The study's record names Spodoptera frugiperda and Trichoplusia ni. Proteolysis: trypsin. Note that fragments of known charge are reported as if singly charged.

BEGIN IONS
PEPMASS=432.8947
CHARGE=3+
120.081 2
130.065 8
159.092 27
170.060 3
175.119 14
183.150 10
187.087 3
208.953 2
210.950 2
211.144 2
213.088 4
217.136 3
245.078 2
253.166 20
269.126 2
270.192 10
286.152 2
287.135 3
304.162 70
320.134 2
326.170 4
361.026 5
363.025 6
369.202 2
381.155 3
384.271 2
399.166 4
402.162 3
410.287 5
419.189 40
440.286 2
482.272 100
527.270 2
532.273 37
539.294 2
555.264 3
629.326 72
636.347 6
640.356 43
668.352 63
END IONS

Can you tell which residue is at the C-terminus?
Arginine (R)

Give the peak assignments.
175.12,y1
304.16,y2
419.19,y3
532.27,y4
629.33,y5
270.19,b2
482.27,b4
668.35,b5
286.15,y2-H2O
287.14,y2-NH3
402.16,y3-NH3
253.17,b2-NH3
326.17,b5-NH3++
640.36,a5
183.15,PI-CO internal
211.14,PI internal
213.09,PD internal
245.08,DE internal
399.17,PDW internal
555.26,RPDW internal
159.09,imm. W

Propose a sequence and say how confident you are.
IRPDWPIDER
Certainty: very high, 99%
Other candidates: none close

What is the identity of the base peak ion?
The ion at m/z 482.272 is b4, corresponding to the first 4 residues (IRPD), charge 1+.